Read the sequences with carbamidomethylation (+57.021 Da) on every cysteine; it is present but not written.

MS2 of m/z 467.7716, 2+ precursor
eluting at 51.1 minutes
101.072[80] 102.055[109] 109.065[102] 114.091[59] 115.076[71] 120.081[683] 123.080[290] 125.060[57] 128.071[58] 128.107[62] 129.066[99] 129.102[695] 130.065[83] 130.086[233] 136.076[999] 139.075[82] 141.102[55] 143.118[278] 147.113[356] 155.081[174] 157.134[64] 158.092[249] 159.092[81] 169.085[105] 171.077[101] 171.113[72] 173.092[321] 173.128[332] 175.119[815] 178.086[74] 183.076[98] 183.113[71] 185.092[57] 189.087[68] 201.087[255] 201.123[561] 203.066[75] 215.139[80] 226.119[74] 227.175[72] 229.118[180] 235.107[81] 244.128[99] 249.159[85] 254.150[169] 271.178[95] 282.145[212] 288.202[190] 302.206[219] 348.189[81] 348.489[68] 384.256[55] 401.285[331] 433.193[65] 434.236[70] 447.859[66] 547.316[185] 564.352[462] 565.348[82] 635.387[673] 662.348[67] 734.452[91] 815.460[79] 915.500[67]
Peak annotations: y1+ +R (175.119) | y2+ +L (288.202) | y3+ +L (401.285) | y4+ +Y (564.352) | y5+ +A (635.387) | y6+ +V (734.452) | b2+ +EA (201.087) | y1-NH3+ (158.092) | y2-NH3+ (271.178) | y3-NH3+ (384.256) | y4-NH3+ (547.316) | b2-H2O+ (183.076) | b3-H2O+ (282.145) | a1+ (102.055) | a2+ (173.092) | int AV-CO (143.118) | int AV (171.113) | int LL (227.175) | int AY (235.107) | int AYL (348.189) | Imm-Y (136.076)
Likeliest peptide: EAVAYLLR, 99%
Modified residues: none | Molecular formula: C43H71N11O12 | Intensity explained: 48% | From protein: 3-hydroxyisobutyryl-CoA hydrolase (PTTT1_LOCUS54192, A0A8J9U0B6) | Position in protein: 161-168 | Measured neutral mass: 933.529 Da

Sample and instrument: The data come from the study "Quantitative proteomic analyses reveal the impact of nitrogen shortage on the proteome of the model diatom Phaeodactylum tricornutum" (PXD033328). Taxon: Phaeodactylum tricornutum. Recorded for this sample: strain: Pt1 CCMP2561; material: cells; time: 7 days. Digestion was done with trypsin. Precursors were fragmented using HCD; instrument: Q Exactive HF.